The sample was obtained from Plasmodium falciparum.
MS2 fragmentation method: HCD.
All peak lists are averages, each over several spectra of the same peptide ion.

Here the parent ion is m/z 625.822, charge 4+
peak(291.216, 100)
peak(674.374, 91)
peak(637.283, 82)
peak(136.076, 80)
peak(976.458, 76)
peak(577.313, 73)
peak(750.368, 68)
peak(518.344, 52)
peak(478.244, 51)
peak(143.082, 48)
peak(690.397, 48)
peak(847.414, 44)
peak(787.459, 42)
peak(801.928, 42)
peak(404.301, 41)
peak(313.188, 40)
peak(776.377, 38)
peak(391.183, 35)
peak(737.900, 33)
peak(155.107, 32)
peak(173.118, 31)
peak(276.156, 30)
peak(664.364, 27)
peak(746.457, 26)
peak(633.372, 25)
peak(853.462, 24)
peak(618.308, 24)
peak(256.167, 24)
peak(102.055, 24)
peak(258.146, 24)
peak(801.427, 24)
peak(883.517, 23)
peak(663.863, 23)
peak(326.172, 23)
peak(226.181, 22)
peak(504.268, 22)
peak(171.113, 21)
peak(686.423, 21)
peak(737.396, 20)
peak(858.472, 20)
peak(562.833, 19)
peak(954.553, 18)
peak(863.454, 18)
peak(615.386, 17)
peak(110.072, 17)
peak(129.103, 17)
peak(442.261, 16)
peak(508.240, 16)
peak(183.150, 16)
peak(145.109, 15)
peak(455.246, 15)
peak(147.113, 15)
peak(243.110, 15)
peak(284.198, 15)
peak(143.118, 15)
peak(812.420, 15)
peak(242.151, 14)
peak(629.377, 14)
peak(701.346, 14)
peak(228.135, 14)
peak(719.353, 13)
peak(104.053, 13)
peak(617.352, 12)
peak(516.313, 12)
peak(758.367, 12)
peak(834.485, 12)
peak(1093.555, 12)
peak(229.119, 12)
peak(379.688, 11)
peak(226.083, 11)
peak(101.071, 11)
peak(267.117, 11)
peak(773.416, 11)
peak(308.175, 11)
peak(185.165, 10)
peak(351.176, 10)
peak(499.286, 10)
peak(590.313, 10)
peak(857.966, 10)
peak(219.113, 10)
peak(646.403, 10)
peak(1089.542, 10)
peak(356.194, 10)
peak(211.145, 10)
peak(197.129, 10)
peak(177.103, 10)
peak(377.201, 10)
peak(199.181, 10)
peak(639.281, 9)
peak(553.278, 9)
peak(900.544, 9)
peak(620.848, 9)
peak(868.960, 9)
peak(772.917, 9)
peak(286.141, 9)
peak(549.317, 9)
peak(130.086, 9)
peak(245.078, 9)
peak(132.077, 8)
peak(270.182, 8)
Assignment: (itraq4)-TMMELLNQLDGFESTQNIK(itraq4)
ID confidence: near certain, 99%
Monoisotopic mass: 2499.2593 Da | Backbone bonds with an ion: 10 of 18 | Order not fixed by the main ion series: T1-M2, N7-E13, S14-T15
Peak labels: 291.22 y1 | 404.30 y2 | 518.34 y3 | 646.40 y4 | 834.49 y6 | 377.20 b2 | 508.24 b3 | 637.28 b4 | 750.37 b5 | 863.45 b6 | 629.38 y4-NH3 | 101.07 Imm-Q | 102.06 Imm-E | 104.05 Imm-M | 145.11 intact tag